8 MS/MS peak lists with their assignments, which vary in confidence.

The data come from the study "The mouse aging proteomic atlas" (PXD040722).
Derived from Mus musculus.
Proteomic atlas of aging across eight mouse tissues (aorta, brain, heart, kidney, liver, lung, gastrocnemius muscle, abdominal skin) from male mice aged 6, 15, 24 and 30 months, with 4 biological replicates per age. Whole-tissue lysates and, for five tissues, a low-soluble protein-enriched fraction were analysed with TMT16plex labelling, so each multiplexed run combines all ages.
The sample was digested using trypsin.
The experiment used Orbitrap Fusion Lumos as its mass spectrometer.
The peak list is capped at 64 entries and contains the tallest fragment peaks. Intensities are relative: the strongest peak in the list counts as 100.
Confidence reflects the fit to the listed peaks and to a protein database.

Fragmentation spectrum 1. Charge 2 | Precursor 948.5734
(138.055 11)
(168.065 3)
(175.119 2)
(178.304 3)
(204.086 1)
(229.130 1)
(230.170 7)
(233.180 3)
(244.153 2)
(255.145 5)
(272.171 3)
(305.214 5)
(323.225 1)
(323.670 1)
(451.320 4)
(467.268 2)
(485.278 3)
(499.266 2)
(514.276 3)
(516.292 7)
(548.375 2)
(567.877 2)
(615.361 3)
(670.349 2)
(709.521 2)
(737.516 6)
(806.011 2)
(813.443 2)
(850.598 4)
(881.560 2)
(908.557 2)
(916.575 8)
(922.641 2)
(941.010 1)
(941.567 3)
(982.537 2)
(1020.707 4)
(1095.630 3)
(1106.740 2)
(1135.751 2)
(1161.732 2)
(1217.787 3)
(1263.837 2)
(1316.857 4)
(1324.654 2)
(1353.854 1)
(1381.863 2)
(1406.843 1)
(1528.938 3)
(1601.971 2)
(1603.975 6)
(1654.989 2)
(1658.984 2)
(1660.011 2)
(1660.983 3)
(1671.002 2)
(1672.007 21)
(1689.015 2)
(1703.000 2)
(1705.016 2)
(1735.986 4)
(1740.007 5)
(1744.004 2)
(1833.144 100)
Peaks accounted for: 175.119 -> y_1 | 272.171 -> y_2 | 516.292 -> y_4 | 615.361 -> y_5 | 737.516 -> b_1 | 850.598 -> b_2 | 1020.707 -> b_4 | 567.877 -> b_5++ | 255.145 -> y_2-NH3 | 499.266 -> y_4-NH3 | 1095.630 -> y_10-CH4SO | 1217.787 -> b_6-CH4SO | 1316.857 -> b_7-CH4SO | 709.521 -> a_1 | 916.575 -> precursor-CH4SO++ | 305.214 -> cleaved tag
Candidate: (+304.21)-K(+304.21)LAVNM(+15.99)VPFPR
Reliability: good, 90%
Modified residues: a TMTpro tag on the N-terminus, a TMTpro tag on K1 and oxidation on M6
Calculated mass: 1895.1312 Da
Bonds covered: 8 of 10

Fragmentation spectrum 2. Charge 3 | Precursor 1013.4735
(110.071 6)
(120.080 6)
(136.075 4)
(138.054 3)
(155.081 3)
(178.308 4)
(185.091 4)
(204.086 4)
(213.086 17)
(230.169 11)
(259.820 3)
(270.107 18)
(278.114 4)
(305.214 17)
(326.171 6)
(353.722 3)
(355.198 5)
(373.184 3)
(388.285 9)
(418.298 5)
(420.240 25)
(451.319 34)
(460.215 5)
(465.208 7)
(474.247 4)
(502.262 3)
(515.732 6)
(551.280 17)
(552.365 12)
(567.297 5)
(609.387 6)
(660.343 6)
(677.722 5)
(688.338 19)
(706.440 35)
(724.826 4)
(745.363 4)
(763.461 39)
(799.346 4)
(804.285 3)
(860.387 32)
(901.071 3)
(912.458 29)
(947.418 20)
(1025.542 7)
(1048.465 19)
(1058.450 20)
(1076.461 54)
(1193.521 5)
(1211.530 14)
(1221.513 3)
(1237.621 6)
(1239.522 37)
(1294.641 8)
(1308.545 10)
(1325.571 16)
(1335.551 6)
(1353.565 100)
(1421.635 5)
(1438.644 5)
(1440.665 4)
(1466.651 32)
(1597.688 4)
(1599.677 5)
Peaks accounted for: 451.319 -> y_1 | 552.365 -> y_2 | 609.387 -> y_3 | 706.440 -> y_4 | 353.722 -> y_4++ | 763.461 -> y_5 | 912.458 -> y_6 | 1025.542 -> y_7 | 1237.621 -> y_9 | 1294.641 -> y_10 | 420.240 -> b_1 | 551.280 -> b_2 | 688.338 -> b_3 | 745.363 -> b_4 | 373.184 -> b_4++ | 860.387 -> b_5 | 947.418 -> b_6 | 1076.461 -> b_7 | 1239.522 -> b_8 | 1353.565 -> b_9 | 1466.651 -> b_10 | 1597.688 -> b_11 | 799.346 -> b_11++ | 465.208 -> b_6-H2O++ | 1058.450 -> b_7-H2O | 1221.513 -> b_8-H2O | 1335.551 -> b_9-H2O | 724.826 -> b_10-H2O++ | 660.343 -> a_3 | 1048.465 -> a_7 | 1211.530 -> a_8 | 1325.571 -> a_9 | 155.081 -> internal-GP | 185.091 -> internal-PD-CO | 213.086 -> internal-PD | 270.107 -> internal-GPD | 278.114 -> internal-YN | 326.171 -> internal-PDI | 110.071 -> Imm-H | 120.080 -> Imm-F | 136.075 -> Imm-Y | 305.214 -> cleaved tag
Candidate: [+304.2071]-DMHGDSEYNIMFGPDIC[+45.9877]GPGTK[+304.2071]
Reliability: good, 90%
From protein: Calreticulin (Calr, P14211)

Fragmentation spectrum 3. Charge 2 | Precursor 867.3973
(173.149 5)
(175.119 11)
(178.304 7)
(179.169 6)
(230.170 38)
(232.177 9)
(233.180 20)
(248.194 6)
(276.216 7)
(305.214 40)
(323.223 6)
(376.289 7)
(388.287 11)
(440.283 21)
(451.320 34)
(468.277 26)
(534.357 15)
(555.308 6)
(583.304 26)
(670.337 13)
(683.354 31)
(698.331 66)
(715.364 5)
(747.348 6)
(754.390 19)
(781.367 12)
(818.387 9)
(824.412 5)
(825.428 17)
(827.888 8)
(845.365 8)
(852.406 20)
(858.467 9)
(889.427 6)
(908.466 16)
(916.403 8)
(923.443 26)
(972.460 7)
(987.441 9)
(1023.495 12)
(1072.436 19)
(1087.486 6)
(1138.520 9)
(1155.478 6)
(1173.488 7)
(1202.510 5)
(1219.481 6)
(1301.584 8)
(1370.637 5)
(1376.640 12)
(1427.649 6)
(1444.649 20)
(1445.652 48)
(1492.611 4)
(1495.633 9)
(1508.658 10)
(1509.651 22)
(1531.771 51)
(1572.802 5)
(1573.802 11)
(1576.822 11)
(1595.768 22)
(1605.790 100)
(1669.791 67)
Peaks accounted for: 451.320 -> y_1 | 747.348 -> y_3 | 818.387 -> y_4 | 889.427 -> y_5 | 468.277 -> b_1 | 583.304 -> b_2 | 698.331 -> b_3 | 845.365 -> b_4 | 916.403 -> b_5 | 987.441 -> b_6 | 534.357 -> y_2-CH4SO | 683.354 -> y_3-CH4SO | 754.390 -> y_4-CH4SO | 825.428 -> y_5-CH4SO | 972.460 -> y_6-CH4SO | 1087.486 -> y_7-CH4SO | 1202.510 -> y_8-CH4SO | 781.367 -> b_4-CH4SO | 852.406 -> b_5-CH4SO | 923.443 -> b_6-CH4SO | 1072.436 -> b_7-CH4SO | 1219.481 -> b_8-CH4SO | 440.283 -> a_1 | 555.308 -> a_2 | 670.337 -> a_3 | 305.214 -> cleaved tag
Candidate: [+304.2071]-YDDM[+15.9949]AAC[+45.9877]M[+15.9949]K[+304.2071]
Reliability: good, 90%

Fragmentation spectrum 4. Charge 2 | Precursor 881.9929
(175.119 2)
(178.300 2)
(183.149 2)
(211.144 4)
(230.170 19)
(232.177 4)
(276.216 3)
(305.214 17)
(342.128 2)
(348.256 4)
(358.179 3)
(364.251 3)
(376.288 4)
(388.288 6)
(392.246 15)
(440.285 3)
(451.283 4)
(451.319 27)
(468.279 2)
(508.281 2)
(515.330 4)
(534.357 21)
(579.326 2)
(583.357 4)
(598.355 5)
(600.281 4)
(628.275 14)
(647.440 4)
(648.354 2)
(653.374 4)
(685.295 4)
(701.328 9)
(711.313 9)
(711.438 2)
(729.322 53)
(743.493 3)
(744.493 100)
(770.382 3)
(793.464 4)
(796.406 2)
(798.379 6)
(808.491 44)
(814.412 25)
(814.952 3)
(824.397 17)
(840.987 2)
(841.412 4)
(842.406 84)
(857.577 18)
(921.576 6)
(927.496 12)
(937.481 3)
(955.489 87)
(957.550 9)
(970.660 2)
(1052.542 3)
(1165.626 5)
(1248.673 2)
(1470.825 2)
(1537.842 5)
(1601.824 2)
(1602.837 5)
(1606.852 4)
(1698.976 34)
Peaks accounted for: 451.319 -> y_1 | 598.355 -> y_2 | 711.438 -> y_3 | 808.491 -> y_4 | 921.576 -> y_5 | 392.246 -> b_1 | 628.275 -> b_3 | 729.322 -> b_4 | 842.406 -> b_5 | 955.489 -> b_6 | 1052.542 -> b_7 | 1165.626 -> b_8 | 534.357 -> y_2-CH4SO | 647.440 -> y_3-CH4SO | 744.493 -> y_4-CH4SO | 857.577 -> y_5-CH4SO | 970.660 -> y_6-CH4SO | 711.313 -> b_4-H2O | 824.397 -> b_5-H2O | 937.481 -> b_6-H2O | 364.251 -> a_1 | 451.283 -> a_2 | 600.281 -> a_3 | 701.328 -> a_4 | 814.412 -> a_5 | 927.496 -> a_6 | 183.149 -> internal-IP-CO | 211.144 -> internal-IP | 358.179 -> internal-PLM[+15.9949] | 305.214 -> cleaved tag
Candidate: [+304.2071]-SSC[+45.9877]TIIPLM[+15.9949]K[+304.2071]
Reliability: good, 90%
From protein: Fatty acid synthase (Fasn, P19096)

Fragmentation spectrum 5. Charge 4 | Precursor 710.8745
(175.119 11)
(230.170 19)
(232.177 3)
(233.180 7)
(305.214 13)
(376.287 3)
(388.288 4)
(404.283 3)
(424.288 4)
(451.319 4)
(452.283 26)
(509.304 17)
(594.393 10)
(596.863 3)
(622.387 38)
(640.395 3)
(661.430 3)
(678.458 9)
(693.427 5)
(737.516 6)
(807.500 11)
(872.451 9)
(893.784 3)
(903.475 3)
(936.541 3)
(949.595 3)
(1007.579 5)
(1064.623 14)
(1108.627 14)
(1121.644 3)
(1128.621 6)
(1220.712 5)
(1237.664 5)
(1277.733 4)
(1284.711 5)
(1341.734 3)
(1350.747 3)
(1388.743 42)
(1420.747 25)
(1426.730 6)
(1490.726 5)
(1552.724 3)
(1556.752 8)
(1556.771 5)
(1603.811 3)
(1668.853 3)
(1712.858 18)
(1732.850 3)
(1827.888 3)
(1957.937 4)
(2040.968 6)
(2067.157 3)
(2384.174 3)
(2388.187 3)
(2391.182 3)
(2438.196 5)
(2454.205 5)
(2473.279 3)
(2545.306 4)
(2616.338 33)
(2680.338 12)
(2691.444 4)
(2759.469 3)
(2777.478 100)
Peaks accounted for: 175.119 -> y_1 | 678.458 -> y_3 | 807.500 -> y_4 | 936.541 -> y_5 | 1007.579 -> y_6 | 1108.627 -> y_7 | 1237.664 -> y_8 | 1350.747 -> y_9 | 1556.771 -> y_11 | 1712.858 -> y_13 | 1827.888 -> y_14 | 737.516 -> b_1 | 1128.621 -> b_4 | 1284.711 -> b_6 | 1341.734 -> b_7 | 1490.726 -> b_8 | 1603.811 -> b_9 | 1732.850 -> b_10 | 661.430 -> y_3-NH3 | 949.595 -> b_3-CH4SO | 1064.623 -> b_4-CH4SO | 1121.644 -> b_5-CH4SO | 1220.712 -> b_6-CH4SO | 1277.733 -> b_7-CH4SO | 1426.730 -> b_8-CH4SO | 1668.853 -> b_10-CH4SO | 1420.747 -> precursor++ | 305.214 -> cleaved tag
Candidate: [+304.2071]-K[+304.2071]M[+15.9949]EDGVGC[+45.9877]LETAEEAK[+304.2071]R
Reliability: good, 90%
From protein: Myosin-9 (Myh9, Q8VDD5)

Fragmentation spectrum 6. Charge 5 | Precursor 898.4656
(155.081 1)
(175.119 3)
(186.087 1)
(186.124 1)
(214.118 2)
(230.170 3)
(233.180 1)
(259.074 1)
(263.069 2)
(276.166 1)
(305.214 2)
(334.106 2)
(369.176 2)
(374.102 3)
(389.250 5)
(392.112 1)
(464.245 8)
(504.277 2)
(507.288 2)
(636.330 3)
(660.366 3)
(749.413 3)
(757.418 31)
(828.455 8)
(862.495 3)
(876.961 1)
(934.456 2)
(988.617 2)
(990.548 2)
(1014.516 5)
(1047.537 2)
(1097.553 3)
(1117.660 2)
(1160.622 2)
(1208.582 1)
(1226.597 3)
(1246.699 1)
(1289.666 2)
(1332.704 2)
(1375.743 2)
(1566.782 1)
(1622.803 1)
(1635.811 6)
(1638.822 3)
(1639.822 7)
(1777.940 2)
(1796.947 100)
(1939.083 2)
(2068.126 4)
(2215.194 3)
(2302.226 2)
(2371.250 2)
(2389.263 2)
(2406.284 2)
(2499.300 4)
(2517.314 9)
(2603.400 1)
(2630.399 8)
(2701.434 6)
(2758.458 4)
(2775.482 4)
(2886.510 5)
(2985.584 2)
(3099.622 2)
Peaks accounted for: 175.119 -> y_1 | 276.166 -> y_2 | 389.250 -> y_3 | 504.277 -> y_4 | 660.366 -> y_6 | 757.418 -> y_7 | 828.455 -> y_8 | 1014.516 -> y_10 | 988.617 -> b_3 | 1117.660 -> b_4 | 1246.699 -> b_5 | 1375.743 -> b_6 | 1939.083 -> b_8 | 2068.126 -> b_9 | 2215.194 -> b_10 | 2302.226 -> b_11 | 2389.263 -> b_12 | 2517.314 -> b_13 | 2630.399 -> b_14 | 2701.434 -> b_15 | 2758.458 -> b_16 | 2886.510 -> b_17 | 2985.584 -> b_18 | 3099.622 -> b_19 | 186.124 -> y_3-H2O++ | 1097.553 -> y_11-CH4SO | 1226.597 -> y_12-CH4SO | 2371.250 -> b_12-H2O | 2499.300 -> b_13-H2O | 334.106 -> internal-M(+15.99)DA | 369.176 -> internal-PGVD | 374.102 -> internal-EM(+15.99)D-H2O | 392.112 -> internal-EM(+15.99)D | 305.214 -> cleaved tag
Candidate: (+304.21)-K(+304.21)NHEEEMK(+304.21)EFSSQLAGQVNVEM(+15.99)DAAPGVDLTR
Reliability: firm, 99%
Modified residues: a TMTpro tag on the N-terminus, a TMTpro tag on K1, a TMTpro tag on K8 and oxidation on M22
Calculated mass: 4487.2882 Da
Bonds covered: 24 of 31
From protein: Keratin, type I cytoskeletal 15 (Krt15, Q61414)

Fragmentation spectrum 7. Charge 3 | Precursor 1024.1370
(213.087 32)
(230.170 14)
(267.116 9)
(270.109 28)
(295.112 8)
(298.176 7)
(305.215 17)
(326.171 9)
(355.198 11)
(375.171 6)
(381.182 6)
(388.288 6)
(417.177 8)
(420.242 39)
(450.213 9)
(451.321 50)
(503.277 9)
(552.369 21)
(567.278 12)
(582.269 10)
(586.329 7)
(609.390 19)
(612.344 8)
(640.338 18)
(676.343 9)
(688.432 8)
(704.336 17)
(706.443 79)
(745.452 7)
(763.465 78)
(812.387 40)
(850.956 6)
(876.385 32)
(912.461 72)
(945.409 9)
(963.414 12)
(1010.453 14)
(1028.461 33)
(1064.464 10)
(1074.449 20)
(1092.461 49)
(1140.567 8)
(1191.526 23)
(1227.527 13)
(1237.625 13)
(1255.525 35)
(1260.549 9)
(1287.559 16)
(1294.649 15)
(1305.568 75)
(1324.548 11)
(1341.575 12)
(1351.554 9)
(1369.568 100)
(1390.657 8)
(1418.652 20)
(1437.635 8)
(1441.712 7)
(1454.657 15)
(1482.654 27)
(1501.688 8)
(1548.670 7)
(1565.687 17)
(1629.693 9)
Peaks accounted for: 451.321 -> y_1 | 552.369 -> y_2 | 609.390 -> y_3 | 706.443 -> y_4 | 763.465 -> y_5 | 912.461 -> y_6 | 1140.567 -> y_8 | 1237.625 -> y_9 | 1294.649 -> y_10 | 1441.712 -> y_11 | 420.242 -> b_1 | 567.278 -> b_2 | 704.336 -> b_3 | 381.182 -> b_4++ | 876.385 -> b_5 | 963.414 -> b_6 | 1092.461 -> b_7 | 1255.525 -> b_8 | 1369.568 -> b_9 | 1482.654 -> b_10 | 1629.693 -> b_11 | 688.432 -> y_4-H2O | 745.452 -> y_5-H2O | 503.277 -> b_2-CH4SO | 640.338 -> b_3-CH4SO | 812.387 -> b_5-CH4SO | 945.409 -> b_6-H2O | 1028.461 -> b_7-CH4SO | 1074.449 -> b_7-H2O | 1191.526 -> b_8-CH4SO | 1305.568 -> b_9-CH4SO | 1351.554 -> b_9-H2O | 1418.652 -> b_10-CH4SO | 1565.687 -> b_11-CH4SO | 676.343 -> a_3 | 1064.464 -> a_7 | 1227.527 -> a_8 | 1341.575 -> a_9 | 1454.657 -> a_10 | 213.087 -> internal-PD | 267.116 -> internal-M[+15.9949]F-CO | 270.109 -> internal-GPD | 295.112 -> internal-M[+15.9949]F | 326.171 -> internal-PDI | 375.171 -> internal-NIM[+15.9949] | 417.177 -> internal-FGPD | 305.215 -> cleaved tag
Candidate: [+304.2071]-DM[+15.9949]HGDSEYNIM[+15.9949]FGPDIC[+45.9877]GPGTK[+304.2071]
Reliability: good, 90%
From protein: Calreticulin (Calr, P14211)

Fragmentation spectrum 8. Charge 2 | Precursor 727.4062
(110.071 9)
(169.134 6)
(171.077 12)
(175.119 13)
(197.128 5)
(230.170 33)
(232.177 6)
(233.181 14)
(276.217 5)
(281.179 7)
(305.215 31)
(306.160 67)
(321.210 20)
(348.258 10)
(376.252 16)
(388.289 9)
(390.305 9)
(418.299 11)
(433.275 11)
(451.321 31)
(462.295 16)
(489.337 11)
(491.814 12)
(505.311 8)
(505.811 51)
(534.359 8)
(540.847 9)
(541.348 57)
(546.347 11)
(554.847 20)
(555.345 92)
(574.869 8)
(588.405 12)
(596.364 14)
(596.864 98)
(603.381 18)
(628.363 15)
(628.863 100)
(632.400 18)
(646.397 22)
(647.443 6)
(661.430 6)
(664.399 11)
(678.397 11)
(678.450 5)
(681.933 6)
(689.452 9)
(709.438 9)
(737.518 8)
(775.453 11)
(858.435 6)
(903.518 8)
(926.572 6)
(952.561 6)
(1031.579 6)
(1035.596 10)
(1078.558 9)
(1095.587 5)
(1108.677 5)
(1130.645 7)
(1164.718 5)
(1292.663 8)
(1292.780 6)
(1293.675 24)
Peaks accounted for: 175.119 -> y_1 | 306.160 -> y_2 | 1078.558 -> y_10 | 376.252 -> b_1 | 489.337 -> b_2 | 588.405 -> b_3 | 689.452 -> b_4 | 1130.645 -> b_9-H2O | 348.258 -> a_1 | 305.215 -> cleaved tag
Candidate: (+304.21)-ALVTLSSGDMR
Reliability: fair, 70%